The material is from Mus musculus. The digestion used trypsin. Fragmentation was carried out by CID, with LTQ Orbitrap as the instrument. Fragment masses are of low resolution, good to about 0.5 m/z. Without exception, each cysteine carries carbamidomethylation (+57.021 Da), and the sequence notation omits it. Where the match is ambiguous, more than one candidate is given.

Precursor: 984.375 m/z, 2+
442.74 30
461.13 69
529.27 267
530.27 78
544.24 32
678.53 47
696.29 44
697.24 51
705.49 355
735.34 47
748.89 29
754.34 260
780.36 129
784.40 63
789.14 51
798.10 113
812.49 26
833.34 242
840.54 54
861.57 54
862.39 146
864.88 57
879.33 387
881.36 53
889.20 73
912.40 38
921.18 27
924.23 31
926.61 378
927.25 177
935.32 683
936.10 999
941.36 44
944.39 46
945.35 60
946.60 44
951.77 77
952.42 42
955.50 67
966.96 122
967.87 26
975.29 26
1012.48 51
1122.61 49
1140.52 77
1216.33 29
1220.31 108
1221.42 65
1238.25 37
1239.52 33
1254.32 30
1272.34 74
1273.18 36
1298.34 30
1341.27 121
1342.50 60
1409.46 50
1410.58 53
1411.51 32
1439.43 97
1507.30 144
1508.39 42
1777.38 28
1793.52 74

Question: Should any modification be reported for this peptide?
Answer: The answer is yes: acetylation on the N-terminus and phosphorylation on S12.

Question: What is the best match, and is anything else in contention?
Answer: [+42.0106]-MEASPGDEFEHS[+79.9663]PQER (very strong)

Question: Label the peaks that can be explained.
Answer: y4 529.27, y5 696.29, y6 833.34, y11 1410.58, y12 1507.30, y12^2 754.34, y13^2 798.10, b4 461.13, b11 1272.34, b12 1439.43, b15 1793.52, y6-H3PO4 735.34, y7-H2O 944.39, y7-NH3 945.35, y9-H3PO4 1140.52, y9-H2O 1220.31, y12-H3PO4 1409.46, y13-H3PO4^2 748.89, b11-H2O 1254.32, b12-H3PO4 1341.27, y12-H3PO4^2 or y11^2 705.49, p-H3PO4^2 935.32, p-H2O^2 975.29, b11+i 1273.18, y12+i 1508.39

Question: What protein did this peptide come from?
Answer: Zinc finger protein 48 (Znf48, Q3US17), residues 1 to 16.

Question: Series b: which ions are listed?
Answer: b4, b11, b12 and b15.

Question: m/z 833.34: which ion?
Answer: That's y6 at m/z 833.34, in other words the last 6 residues (HSPQER), charge 1+.

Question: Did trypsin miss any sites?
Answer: No.